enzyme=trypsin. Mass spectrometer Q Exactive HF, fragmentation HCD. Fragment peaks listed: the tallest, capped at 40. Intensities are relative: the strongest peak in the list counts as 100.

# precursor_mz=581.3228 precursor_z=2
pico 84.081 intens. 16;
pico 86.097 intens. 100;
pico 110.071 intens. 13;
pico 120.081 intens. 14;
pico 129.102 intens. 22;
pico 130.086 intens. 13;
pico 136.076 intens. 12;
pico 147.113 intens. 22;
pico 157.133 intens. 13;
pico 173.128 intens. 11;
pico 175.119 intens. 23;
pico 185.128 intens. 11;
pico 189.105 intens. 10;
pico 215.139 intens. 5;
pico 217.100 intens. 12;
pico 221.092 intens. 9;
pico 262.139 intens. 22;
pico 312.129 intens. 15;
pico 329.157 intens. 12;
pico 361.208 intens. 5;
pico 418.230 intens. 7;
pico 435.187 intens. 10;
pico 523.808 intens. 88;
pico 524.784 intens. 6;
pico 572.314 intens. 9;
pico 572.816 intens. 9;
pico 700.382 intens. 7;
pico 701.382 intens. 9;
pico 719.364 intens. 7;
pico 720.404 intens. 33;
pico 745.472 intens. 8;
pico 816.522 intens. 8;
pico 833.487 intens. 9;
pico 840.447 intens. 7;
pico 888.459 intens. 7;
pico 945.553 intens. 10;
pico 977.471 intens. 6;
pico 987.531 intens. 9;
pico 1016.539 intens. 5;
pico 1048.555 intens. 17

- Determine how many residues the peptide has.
  The peptide has 10 residues.

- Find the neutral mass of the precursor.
  That works out to 1160.631 Da: (m/z − 1.00728) × 2.

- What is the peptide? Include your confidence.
  DGRIPLSTFR, 99%

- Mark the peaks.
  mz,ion
86.097,imm(L/I)
120.081,imm(F)
175.119,y1
312.129,b3-NH3
329.157,b3
523.808,y9^2
572.314,parent-H2O^2
572.816,parent-H2O^2 M+1
720.404,y6
833.487,y7
987.531,b9

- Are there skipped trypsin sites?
  1; cleavage was missed after R3.

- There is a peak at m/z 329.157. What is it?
  m/z 329.157 represents b3, namely the first 3 residues (DGR), charge 1+.

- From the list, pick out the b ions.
  b3 and b9.

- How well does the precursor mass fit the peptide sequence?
  The computed m/z is 581.3224; the error is therefore +0.7 ppm.